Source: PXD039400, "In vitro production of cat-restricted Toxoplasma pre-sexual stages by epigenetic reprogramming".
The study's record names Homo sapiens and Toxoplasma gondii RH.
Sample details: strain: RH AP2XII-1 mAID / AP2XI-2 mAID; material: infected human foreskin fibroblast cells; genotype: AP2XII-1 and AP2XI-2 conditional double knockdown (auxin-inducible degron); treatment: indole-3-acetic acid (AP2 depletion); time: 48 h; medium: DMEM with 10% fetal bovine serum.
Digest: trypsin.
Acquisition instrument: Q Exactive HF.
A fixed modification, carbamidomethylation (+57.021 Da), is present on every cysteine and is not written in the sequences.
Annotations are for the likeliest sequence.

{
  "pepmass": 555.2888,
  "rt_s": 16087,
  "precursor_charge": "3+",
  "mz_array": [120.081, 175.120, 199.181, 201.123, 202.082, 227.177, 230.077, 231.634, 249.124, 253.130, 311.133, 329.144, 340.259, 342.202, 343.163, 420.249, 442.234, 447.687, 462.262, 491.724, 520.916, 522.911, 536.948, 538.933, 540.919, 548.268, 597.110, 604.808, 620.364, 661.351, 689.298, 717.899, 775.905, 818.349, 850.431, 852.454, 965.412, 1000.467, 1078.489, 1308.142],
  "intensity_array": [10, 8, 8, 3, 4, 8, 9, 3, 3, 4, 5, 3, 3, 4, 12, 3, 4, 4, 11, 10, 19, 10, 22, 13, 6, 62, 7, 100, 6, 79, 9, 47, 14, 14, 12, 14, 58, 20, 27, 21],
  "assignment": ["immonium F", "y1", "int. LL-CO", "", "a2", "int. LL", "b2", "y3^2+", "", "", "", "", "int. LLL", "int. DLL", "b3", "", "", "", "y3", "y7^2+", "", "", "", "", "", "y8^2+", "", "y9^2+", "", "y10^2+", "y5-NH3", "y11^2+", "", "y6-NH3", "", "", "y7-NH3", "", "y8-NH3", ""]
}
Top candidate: NDLLLLFEEDMRR
ID confidence: very strong, 99%
Also possible: none in contention
Modified residues: none
Formula: C72H118N20O23S
Mass error: +2.8 ppm
Share of listed intensity explained: 71%
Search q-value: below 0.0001
Protein: Guanylate binding protein, putative (BN1205_106310, B6KR20)
Protein positions: 666-678
Protein's organism: Toxoplasma gondii
Precursor neutral mass: 1662.845 Da
Residues the ladder does not order: N1-D2, F7-D10, M11-R12